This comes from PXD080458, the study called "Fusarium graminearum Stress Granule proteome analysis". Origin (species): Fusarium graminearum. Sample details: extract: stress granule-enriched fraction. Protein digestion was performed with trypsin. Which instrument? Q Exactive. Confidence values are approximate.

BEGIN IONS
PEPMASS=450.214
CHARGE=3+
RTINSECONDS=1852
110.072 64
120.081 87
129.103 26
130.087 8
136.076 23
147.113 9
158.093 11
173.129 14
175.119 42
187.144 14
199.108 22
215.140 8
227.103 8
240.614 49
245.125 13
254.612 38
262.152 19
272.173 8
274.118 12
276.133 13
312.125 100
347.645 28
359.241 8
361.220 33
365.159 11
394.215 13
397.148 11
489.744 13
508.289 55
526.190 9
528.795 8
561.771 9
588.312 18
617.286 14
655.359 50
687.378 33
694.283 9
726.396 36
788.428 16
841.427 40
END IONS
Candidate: PESGHDAFFVSR
Confidence: 99%
PTMs: none
Chemical formula: C60H85N17O19
Theoretical neutral mass: 1347.6208 Da
Matched intensity: 71%
Bond coverage: 9 of 11
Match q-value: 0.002
Species: Gibberella zeae
Observed mass: 1347.620 Da
Order not shown by the fragments: P1-E2, S3-G4
Peak assignments:
mz,ion
110.07,Imm-H
120.08,Imm-F
158.09,y1-NH3
175.12,y1
199.11,a2
227.10,b2
245.13,y2-NH3
254.61,b5++
262.15,y2
312.13,b6++
347.65,b7++
361.22,y3
394.22,internal-FFV
397.15,internal-SGHD
489.74,y8++
508.29,y4
561.77,y10++
617.29,y11-H2O++
655.36,y5
694.28,b7
726.40,y6
841.43,y7